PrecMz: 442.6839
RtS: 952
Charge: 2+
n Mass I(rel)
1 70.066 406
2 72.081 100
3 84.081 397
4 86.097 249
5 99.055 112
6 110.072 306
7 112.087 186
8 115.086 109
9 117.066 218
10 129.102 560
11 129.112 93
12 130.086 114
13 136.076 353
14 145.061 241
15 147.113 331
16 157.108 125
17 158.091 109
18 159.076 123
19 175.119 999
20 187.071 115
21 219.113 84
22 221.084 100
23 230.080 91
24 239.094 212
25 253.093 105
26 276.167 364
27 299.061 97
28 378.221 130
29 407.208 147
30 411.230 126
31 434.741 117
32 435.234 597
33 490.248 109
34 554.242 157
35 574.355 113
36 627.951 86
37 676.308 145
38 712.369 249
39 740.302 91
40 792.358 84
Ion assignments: R-NH3 immonium (112.087); a2 (117.066); R immonium (129.112); b2 (145.061); y1-H2O (157.108); y1-NH3 (158.091); y1 (175.119); y2 (276.167); y3 (407.208); y4 (554.242); y6-CH4SO (676.308); y6 (740.302)
Peptide matches:
  GSGEM(+15.99)MTR 0.98
PTMs: oxidation on M5
Molecular formula: C32H57N11O14S2
Precursor error: +0.5 ppm
Intensity explained: 34%
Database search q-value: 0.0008
Source protein: Dynamin-like GTPase OPA1, mitochondrial (OPA1, O60313)
Residues: 317-324
Taxon: Homo sapiens
Precursor neutral mass: 883.353 Da
Order not fixed by the main ion series: G1-S2, G3-E4

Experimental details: The sample analysed here came from Homo sapiens. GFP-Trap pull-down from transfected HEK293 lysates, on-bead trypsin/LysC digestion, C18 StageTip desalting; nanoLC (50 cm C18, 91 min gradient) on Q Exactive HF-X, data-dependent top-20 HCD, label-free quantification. Experimental condition: strain: HEK293; material: cell lysate; extract: GFP-Trap affinity pull-down. Protease for the digest: trypsin. Fragmentation was carried out by HCD, with Q Exactive HF-X as the instrument.